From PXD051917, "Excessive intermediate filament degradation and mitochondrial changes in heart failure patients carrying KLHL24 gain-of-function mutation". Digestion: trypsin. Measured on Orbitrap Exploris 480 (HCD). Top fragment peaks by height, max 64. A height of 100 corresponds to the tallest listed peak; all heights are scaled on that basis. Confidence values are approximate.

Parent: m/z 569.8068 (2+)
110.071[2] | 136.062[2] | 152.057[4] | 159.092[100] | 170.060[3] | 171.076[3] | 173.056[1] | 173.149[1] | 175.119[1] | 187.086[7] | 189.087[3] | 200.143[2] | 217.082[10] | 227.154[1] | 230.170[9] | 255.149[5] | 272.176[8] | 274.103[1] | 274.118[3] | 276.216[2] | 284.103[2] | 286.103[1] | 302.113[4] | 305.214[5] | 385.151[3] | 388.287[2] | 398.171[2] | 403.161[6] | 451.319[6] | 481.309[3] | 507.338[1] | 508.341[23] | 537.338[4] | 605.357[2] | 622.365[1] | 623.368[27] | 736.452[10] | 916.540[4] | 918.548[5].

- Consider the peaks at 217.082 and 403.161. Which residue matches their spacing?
  For a gap of 186.079, the match is tryptophan (W), with residue mass 186.079.

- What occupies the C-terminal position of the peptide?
  Lysine, written K.

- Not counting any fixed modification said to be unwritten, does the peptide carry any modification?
  Yes - a TMTpro tag on K7.

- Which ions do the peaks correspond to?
  y1 at 451.319, y2 at 508.341, y3 at 623.368, y4 at 736.452, b2 at 217.082, b3 at 403.161, y3-H2O at 605.357, b3-H2O at 385.151, a2 at 189.087, int. DG at 173.056, int. DW-CO at 274.118, int. DW at 302.113, immonium W at 159.092, whole tag at 305.214

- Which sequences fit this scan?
  TDWLDGK(+304.21)
Certainty: firm, 98%

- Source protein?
  Peptidyl-prolyl cis-trans isomerase F, mitochondrial (PPIF, P30405), residues 161 to 167; the same sequence is also encoded elsewhere (other genes: 1).